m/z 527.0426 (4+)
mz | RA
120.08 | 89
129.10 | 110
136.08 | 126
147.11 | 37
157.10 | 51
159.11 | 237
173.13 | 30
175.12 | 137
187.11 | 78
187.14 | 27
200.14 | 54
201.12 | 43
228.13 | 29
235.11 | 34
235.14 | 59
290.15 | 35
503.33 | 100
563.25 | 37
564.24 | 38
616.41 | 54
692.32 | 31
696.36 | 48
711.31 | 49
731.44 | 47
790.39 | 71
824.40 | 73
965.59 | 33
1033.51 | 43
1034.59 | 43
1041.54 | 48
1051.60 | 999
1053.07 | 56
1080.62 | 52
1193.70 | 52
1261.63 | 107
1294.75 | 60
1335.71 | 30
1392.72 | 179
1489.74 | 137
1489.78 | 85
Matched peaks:
ion	m/z
y1+ +R	175.12
y4+ +SIK	503.33
y5+ +L	616.41
y6+ +D	731.44
b10+	1041.54
b12+ +YG	1261.63
b14+ +LD	1489.74
y3-NH3++	200.14
parent++	1053.07
imm. Y	136.08
Top hit: SRPSSRPSSVYGLDLSIKR 0.90
Mods: none; Monoisotopic mass: 2104.1389 Da; Precursor error: +1.1 ppm; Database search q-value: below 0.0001; Organism: Rattus norvegicus; Neutral mass: 2104.141 Da; Order taken from the database: S1-V10, Y11-G12, S16-K18
Apparently also in the isolation window: SVVTLDGGKLVHVQK/3 at m/z 527.31, with y1+ 147.11, b2+ 187.11, y9+ 965.59, y10+ 1080.62, y11+ 1193.70, y12+ 1294.75

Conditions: The sample originates from Rattus norvegicus. The sample: strain: Brown Norway; material: visual cortex; treatment: orchiectomy. Digest: trypsin. What were the spectra measured on? Orbitrap Exploris 480.